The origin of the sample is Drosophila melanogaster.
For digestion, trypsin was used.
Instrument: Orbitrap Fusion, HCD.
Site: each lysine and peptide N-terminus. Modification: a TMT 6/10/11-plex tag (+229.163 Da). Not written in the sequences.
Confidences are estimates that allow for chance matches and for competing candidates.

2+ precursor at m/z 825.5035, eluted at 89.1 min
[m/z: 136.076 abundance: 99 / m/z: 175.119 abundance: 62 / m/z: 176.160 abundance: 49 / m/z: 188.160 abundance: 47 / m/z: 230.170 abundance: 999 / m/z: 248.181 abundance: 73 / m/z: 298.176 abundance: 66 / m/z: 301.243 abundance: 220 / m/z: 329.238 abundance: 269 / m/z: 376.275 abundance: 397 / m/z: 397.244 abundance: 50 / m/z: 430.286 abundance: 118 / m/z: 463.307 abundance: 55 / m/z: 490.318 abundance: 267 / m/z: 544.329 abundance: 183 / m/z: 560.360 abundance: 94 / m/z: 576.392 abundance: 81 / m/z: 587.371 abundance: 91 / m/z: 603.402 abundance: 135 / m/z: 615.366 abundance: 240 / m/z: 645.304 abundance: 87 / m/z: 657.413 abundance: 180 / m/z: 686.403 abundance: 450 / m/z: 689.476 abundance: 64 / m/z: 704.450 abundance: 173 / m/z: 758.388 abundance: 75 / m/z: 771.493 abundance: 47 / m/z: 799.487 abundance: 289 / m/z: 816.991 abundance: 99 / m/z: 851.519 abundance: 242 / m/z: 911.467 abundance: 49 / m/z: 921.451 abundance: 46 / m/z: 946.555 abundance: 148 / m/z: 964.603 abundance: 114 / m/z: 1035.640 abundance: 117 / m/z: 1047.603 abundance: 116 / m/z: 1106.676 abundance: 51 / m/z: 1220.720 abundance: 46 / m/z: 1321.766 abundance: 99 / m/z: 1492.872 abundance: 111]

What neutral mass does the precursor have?
Neutral mass: 1648.992 Da; formula: (m/z − 1.00728) × 2.

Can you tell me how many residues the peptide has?
11 residues.

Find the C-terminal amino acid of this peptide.
Lysine [K].

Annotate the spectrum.
intact tag at 230.170 | b5 at 686.403 | y1 at 376.275 | b6 at 799.487 | b1 at 329.238 | y2 at 490.318 | y5 at 851.519 | b4 at 615.366 | a1 at 301.243 | b3 at 544.329 | y4 at 704.450 | b7 at 946.555 | y3 at 603.402 | b2 at 430.286 | y7 at 1035.640 | b8 at 1047.603 | y6 at 964.603 | y10 at 1321.766 | prec-NH3^2+ at 816.991 | a4 at 587.371 | y8 at 1106.676 | a6 at 771.493 | y9 at 1220.720

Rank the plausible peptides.
* VTNAAIFTINK - 99%

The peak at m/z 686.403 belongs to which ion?
The identity of the m/z 686.403 peak is b5: the first 5 residues (VTNAA), charge 1+.

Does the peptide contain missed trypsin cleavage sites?
None present.